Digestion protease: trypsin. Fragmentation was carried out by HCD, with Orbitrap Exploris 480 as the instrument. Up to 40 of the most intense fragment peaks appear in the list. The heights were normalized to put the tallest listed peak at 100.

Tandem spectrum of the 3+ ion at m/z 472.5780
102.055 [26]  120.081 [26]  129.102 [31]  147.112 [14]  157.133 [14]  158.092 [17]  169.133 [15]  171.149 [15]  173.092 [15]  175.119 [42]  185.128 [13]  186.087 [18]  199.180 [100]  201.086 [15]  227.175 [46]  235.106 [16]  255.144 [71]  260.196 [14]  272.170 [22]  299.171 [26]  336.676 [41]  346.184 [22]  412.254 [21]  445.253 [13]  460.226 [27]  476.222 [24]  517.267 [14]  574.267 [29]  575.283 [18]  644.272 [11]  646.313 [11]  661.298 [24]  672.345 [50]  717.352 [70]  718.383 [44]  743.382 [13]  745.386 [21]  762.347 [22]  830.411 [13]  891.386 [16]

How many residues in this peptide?
Peptide length = 13 residues.

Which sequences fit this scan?
ILNALETSNNGNR
Confidence in the match: very high, 99%

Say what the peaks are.
199.180 is a2, 227.175 is b2, 175.119 is y1, 574.267 is y5, 460.226 is y4, 102.055 is immonium E, 299.171 is LNA internal, 661.298 is y6, 346.184 is y3, 762.347 is y7, 412.254 is b4, 158.092 is y1-NH3, 891.386 is y8, 644.272 is y6-NH3

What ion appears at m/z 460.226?
Assignment for m/z 460.226: y4, i.e. the last 4 residues (NGNR), charge 1+.

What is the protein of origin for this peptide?
ATP synthase subunit beta (atpD, Q1MAZ2, Rhizobium johnstonii), residues 34 to 46 (other genes whose proteins hold it: 1).

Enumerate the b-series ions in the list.
b2 and b4.

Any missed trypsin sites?
Count: 0.